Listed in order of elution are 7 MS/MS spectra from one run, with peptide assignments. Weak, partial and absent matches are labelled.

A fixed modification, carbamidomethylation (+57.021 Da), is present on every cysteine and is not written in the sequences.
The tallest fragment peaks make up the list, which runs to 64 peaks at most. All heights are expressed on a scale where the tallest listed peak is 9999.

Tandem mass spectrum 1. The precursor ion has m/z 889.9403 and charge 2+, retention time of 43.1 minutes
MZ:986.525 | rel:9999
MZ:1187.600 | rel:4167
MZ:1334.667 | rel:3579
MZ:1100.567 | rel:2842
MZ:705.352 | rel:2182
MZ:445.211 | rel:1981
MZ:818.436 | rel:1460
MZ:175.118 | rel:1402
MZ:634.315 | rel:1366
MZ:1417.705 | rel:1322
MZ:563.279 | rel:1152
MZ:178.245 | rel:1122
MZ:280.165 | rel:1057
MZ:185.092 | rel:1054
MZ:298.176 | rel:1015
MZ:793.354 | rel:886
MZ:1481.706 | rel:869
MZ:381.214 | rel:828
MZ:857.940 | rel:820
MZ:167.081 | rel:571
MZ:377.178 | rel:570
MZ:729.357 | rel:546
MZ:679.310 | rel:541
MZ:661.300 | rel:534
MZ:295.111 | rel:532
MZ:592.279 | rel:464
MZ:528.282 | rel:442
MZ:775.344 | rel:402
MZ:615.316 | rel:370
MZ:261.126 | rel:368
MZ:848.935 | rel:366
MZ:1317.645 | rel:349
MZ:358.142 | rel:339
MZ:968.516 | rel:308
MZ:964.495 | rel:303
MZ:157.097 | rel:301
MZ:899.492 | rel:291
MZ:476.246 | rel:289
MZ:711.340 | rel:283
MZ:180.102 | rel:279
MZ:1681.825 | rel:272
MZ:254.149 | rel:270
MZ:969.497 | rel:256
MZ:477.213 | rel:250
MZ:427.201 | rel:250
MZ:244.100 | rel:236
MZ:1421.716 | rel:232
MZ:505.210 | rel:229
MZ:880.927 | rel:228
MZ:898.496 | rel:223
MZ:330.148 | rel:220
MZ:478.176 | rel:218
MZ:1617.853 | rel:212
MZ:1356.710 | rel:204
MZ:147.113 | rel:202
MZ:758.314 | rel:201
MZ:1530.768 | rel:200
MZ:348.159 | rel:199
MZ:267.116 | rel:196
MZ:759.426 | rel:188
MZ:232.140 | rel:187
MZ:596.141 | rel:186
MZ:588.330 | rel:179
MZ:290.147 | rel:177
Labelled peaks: 175.118 (y1) | 290.147 (y2) | 377.178 (y3) | 476.246 (y4) | 563.279 (y5) | 634.315 (y6) | 705.352 (y7) | 818.436 (y8) | 986.525 (y10) | 1100.567 (y11) | 1187.600 (y12) | 1334.667 (y13) | 1481.706 (y14) | 1681.825 (y16) | 185.092 (b2) | 298.176 (b3) | 445.211 (b4) | 592.279 (b5) | 679.310 (b6) | 793.354 (b7) | 968.516 (y10-H2O) | 969.497 (y10-NH3) | 1317.645 (y13-NH3) | 1417.705 (y14-CH4SO) | 167.081 (b2-H2O) | 280.165 (b3-H2O) | 381.214 (b4-CH4SO) | 427.201 (b4-H2O) | 528.282 (b5-CH4SO) | 615.316 (b6-CH4SO) | 661.300 (b6-H2O) | 729.357 (b7-CH4SO) | 775.344 (b7-H2O) | 157.097 (a2) | 857.940 (precursor-CH4SO++) | 880.927 (precursor-H2O++) | 261.126 (int(LM[+15.9949])) | 267.116 (int(M[+15.9949]F-CO)) | 295.111 (int(M[+15.9949]F)) | 330.148 (int(SLM[+15.9949]-H2O)) | 348.159 (int(SLM[+15.9949]))
Suggested sequence: PSLM[+15.9949]FSNPALAASVSDR
Est. probability: 99%
Also possible: nothing close
Error: -0.5 ppm | Backbone bonds with an ion: 15 of 16

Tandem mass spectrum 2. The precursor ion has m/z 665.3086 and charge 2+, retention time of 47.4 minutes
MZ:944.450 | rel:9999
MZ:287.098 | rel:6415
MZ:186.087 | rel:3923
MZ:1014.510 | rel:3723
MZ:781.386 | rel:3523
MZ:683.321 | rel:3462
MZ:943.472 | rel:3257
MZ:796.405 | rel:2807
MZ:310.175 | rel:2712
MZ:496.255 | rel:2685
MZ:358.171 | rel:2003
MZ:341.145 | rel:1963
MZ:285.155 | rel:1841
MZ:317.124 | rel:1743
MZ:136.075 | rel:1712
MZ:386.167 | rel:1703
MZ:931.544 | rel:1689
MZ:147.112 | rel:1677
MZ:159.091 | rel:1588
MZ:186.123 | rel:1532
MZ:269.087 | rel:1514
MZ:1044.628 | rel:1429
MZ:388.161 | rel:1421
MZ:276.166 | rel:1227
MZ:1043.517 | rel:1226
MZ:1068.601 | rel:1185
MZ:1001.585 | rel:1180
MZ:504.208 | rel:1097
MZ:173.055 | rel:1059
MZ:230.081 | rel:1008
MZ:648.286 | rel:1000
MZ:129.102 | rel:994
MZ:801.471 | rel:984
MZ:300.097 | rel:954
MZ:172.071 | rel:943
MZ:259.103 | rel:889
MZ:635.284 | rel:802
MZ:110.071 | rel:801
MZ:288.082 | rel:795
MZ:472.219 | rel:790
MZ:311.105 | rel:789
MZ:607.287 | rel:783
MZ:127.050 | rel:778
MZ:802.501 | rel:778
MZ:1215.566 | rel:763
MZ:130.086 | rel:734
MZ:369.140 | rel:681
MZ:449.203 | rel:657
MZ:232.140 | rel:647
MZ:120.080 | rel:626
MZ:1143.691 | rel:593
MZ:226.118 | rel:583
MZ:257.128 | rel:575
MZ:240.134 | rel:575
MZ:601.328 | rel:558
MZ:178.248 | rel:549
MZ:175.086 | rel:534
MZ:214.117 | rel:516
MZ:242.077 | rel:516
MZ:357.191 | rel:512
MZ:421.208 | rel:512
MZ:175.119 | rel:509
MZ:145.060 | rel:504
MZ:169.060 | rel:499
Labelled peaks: 147.112 (y1) | 310.175 (y2) | 496.255 (y3) | 781.386 (y6) | 944.450 (y7) | 1043.517 (y8) | 173.055 (b2) | 287.098 (b3) | 386.167 (b4) | 129.102 (y1-H2O) | 130.086 (y1-NH3) | 269.087 (b3-H2O) | 369.140 (b4-NH3) | 145.060 (a2) | 259.103 (a3) | 358.171 (a4) | 172.071 (int(GN)) | 186.123 (int(NV-CO)) | 214.117 (int(NV)) | 357.191 (int(GLW)) | 449.203 (int(YDGL)) | 472.219 (int(DGLW)) | 136.075 (imm. Y) | 159.091 (imm. W)
Suggested sequence: N[+0.9840]GNVYDGLWYK
Est. probability: 65%
Also possible: NGN[+0.9840]VYDGLWYK, 35%
Same sequence; the site is what is uncertain.

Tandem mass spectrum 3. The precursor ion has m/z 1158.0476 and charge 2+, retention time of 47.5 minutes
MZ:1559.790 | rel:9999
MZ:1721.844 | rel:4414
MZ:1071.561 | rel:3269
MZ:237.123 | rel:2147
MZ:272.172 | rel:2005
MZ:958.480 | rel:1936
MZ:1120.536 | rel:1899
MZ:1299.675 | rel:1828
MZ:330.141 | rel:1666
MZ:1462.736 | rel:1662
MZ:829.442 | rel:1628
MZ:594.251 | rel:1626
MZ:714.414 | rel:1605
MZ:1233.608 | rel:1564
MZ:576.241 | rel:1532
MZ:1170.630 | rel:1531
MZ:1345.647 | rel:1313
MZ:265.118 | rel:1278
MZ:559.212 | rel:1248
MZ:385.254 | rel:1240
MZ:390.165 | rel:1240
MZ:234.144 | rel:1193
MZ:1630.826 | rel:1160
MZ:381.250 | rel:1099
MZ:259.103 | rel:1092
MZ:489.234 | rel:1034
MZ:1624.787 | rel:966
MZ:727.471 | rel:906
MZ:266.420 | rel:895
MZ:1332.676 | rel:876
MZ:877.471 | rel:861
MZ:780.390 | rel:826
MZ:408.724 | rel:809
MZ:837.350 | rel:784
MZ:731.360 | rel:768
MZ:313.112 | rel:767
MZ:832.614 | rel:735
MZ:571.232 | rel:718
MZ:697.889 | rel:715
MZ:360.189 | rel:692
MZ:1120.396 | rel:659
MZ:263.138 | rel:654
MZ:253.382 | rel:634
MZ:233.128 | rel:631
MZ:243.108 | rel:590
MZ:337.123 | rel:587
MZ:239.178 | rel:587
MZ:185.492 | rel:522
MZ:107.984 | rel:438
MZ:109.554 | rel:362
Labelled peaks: 272.172 (y2) | 385.254 (y3) | 714.414 (y6) | 829.442 (y7) | 958.480 (y8) | 1071.561 (y9) | 1170.630 (y10) | 1299.675 (y11) | 1462.736 (y12) | 1559.790 (y13) | 1630.826 (y14) | 237.123 (int(TY-CO)) | 243.108 (int(GNA)) | 259.103 (int(SGN)) | 265.118 (int(TY)) | 330.141 (int(SGNA)) | 390.165 (int(PYE)) | 489.234 (int(PYEV)) | 731.360 (int(PYEVIE))
Suggested sequence: CTYSGNAPYEVIEDSLELPR with an M+2 precursor
Est. probability: 90%
Also possible: nothing close
Backbone bonds with an ion: 11 of 19

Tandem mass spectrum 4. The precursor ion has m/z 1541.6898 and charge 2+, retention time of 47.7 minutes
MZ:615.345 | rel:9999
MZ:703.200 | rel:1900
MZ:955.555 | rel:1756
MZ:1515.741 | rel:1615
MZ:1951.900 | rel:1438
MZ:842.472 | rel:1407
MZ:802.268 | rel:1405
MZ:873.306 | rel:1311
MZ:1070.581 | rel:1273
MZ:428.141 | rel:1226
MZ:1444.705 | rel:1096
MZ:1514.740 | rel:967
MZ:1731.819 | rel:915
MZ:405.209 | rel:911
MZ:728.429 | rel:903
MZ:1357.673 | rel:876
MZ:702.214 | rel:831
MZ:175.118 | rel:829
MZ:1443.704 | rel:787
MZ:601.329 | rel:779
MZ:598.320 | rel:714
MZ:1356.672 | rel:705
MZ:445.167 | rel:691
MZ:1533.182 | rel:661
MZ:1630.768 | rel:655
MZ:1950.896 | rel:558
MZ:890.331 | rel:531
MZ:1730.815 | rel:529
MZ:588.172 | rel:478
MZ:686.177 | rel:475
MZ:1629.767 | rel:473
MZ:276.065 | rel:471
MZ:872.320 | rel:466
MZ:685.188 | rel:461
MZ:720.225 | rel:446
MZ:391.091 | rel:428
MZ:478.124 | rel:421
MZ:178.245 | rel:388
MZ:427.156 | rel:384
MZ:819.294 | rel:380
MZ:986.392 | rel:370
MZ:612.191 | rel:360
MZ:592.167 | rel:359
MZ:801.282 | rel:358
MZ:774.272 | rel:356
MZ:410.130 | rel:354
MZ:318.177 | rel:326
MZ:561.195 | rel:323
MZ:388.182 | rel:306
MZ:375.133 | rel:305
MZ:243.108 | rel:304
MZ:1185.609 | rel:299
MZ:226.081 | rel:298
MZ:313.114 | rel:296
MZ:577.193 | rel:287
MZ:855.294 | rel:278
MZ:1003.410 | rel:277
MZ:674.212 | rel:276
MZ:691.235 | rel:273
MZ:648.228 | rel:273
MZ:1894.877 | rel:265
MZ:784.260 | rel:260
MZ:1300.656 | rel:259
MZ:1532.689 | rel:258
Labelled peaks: none made
Suggested sequence: no confident match

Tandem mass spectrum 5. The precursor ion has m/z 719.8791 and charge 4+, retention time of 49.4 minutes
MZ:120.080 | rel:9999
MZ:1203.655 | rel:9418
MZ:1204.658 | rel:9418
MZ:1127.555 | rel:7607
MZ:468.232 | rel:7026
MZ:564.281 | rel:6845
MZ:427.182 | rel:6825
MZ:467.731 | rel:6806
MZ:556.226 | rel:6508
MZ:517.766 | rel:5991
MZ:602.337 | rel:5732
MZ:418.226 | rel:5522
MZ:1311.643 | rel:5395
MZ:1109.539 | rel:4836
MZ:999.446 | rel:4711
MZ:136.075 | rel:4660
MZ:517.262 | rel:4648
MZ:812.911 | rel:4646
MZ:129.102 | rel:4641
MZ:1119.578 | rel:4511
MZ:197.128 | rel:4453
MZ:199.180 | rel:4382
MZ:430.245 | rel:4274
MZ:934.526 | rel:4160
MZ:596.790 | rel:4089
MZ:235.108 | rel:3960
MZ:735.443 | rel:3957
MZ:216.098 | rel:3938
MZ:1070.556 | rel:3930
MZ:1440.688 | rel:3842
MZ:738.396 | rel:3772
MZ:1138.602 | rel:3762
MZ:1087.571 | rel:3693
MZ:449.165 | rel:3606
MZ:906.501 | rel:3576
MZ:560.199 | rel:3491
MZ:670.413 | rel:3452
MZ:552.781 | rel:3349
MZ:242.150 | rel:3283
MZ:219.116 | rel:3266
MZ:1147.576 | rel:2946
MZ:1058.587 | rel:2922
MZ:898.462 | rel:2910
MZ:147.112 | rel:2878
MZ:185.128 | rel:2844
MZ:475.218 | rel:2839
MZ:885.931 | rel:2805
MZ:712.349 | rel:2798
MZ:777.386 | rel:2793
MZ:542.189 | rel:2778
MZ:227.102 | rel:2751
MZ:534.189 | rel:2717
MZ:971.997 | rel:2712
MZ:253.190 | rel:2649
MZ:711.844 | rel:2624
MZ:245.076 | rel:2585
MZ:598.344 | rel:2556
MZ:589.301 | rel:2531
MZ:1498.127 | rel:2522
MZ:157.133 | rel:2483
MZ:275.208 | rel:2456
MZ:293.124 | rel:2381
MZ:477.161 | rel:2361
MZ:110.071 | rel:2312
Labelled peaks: 147.112 (y1) | 430.245 (y3) | 1311.643 (y11) | 1440.688 (y12) | 777.386 (y13++) | 812.911 (y14++) | 738.396 (b6) | 418.226 (b7++) | 934.526 (b8) | 1138.602 (b10) | 129.102 (y1-H2O) | 711.844 (y12-H2O++) | 242.150 (int(GLA)) | 120.080 (imm. F) | 136.075 (imm. Y) | 712.349 (y12-H2O++ 13C)
Suggested sequence: IGRYFTPVFGLAIEGNAYFSNKPWK with an M+1 precursor
Est. probability: 90%
Also possible: nothing close
Backbone bonds with an ion: 10 of 24

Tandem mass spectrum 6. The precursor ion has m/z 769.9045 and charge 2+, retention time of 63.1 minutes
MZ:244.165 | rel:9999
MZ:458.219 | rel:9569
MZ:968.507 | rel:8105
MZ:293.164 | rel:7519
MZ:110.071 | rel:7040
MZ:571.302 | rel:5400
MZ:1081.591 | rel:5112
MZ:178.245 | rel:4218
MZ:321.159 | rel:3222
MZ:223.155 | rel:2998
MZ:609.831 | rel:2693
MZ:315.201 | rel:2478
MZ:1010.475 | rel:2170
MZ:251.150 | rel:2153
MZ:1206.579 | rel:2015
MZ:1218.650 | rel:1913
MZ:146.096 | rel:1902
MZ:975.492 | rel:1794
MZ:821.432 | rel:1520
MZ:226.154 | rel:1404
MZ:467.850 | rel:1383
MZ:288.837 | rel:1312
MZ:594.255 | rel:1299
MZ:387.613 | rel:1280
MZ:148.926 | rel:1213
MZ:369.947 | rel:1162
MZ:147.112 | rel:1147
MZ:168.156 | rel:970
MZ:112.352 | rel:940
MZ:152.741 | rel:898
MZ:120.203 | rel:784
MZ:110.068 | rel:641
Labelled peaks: 147.112 (y1) | 244.165 (y2) | 315.201 (y3) | 821.432 (y7) | 968.507 (y8) | 1081.591 (y9) | 1218.650 (y10) | 609.831 (y10++) | 321.159 (b2) | 458.219 (b3) | 571.302 (b4) | 1010.475 (b7) | 226.154 (y2-H2O) | 146.096 (a1) | 293.164 (a2) | 223.155 (int(HI-CO)) | 251.150 (int(HI)) | 110.071 (imm. H)
Suggested sequence: [+26.0157]-FFHIFYELTAPK
Est. probability: 85%
Also possible: nothing close
Error: -1.6 ppm | Backbone bonds with an ion: 8 of 11

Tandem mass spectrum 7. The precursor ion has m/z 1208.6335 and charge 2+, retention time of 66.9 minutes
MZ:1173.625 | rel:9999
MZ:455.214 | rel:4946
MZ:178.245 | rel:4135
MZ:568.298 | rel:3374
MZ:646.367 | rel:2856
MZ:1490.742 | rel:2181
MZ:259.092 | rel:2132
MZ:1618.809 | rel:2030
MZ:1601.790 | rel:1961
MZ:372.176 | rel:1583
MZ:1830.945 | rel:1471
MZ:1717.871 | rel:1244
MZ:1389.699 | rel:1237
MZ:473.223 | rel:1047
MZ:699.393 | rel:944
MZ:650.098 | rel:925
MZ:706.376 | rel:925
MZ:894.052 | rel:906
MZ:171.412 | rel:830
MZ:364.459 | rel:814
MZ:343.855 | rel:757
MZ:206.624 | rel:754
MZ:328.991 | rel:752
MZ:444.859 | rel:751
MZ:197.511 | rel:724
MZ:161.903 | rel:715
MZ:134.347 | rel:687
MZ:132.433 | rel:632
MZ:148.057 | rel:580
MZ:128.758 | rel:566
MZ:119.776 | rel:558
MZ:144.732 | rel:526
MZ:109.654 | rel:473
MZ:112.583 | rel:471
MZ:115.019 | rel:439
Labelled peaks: none made
Suggested sequence: no confident match

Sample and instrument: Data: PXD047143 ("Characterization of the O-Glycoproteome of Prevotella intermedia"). Source organism: Prevotella intermedia ATCC 25611 = DSM 20706. Recorded for this sample: strain: ATCC 25611. Proteolytic enzyme: trypsin. Instrument used: Orbitrap Fusion Lumos.